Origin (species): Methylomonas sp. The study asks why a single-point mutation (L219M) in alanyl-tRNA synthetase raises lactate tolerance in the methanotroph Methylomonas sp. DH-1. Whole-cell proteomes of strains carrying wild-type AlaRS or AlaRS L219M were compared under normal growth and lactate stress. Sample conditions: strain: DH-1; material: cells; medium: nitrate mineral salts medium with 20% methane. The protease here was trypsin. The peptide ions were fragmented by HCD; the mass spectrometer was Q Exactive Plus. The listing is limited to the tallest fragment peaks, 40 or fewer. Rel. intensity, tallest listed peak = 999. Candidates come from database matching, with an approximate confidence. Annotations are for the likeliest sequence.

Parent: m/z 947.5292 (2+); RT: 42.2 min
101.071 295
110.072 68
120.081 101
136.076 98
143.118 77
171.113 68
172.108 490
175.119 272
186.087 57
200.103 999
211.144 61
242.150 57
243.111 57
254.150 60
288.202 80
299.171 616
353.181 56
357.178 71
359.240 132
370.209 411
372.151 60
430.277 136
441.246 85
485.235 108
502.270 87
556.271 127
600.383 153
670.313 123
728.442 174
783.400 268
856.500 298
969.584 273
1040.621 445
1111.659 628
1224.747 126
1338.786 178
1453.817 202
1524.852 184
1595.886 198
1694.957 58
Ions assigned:
- y1 +R, 175.12
- y2 +I, 288.20
- y3 +A, 359.24
- y4 +A, 430.28
- y6 +GL, 600.38
- y7 +Q, 728.44
- y8 +Q, 856.50
- y9 +L, 969.58
- y10 +A, 1040.62
- y11 +A, 1111.66
- y12 +L, 1224.75
- y13 +N, 1338.79
- y14 +D, 1453.82
- y15 +A, 1524.85
- y16 +A, 1595.89
- y17 +V, 1694.96
- b2 +[Carbamidomethyl]-AA, 200.10
- b3 +V, 299.17
- b4 +A, 370.21
- b5 +A, 441.25
- b6 +D, 556.27
- b7 +N, 670.31
- b8 +L, 783.40
- a1, 101.07
- a2, 172.11
- internal AV-28, 143.12
- internal AV, 171.11
- internal QG, 186.09
- internal LQ, 242.15
- internal VAAD, 357.18
- internal AADN, 372.15
Top candidate: [Carbamidomethyl]-AAVAADNLAALQQGLAAIR (75%); alternatively anything else (25%)